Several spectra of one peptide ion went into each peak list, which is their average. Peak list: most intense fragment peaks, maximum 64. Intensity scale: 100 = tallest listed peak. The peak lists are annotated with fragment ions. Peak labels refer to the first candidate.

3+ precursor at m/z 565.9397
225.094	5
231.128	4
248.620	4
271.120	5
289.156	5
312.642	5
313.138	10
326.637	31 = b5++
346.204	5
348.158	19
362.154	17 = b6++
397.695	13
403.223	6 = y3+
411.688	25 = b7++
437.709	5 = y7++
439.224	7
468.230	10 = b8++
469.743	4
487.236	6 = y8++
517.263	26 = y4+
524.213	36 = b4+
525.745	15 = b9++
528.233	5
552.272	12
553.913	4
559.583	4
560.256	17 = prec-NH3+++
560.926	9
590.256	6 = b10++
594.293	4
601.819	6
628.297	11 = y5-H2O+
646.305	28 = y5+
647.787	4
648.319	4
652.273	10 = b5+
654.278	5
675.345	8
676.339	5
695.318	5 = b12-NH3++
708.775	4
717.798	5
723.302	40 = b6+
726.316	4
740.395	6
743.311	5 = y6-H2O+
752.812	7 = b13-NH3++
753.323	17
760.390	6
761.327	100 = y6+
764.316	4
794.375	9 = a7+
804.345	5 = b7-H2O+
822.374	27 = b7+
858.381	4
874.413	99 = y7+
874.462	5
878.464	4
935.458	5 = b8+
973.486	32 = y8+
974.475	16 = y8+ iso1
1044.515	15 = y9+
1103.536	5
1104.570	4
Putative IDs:
- DRDHQAVIDENLDR, 99%
Modifications: none | Elemental formula: C68H110N24O27 | Intensity explained: 73% | Backbone bonds with an ion: 8 of 13 | Residues whose order the peaks leave open: D1-H4, L12-R14

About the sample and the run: Sample origin: Zea mays. Fragmentation type: CID.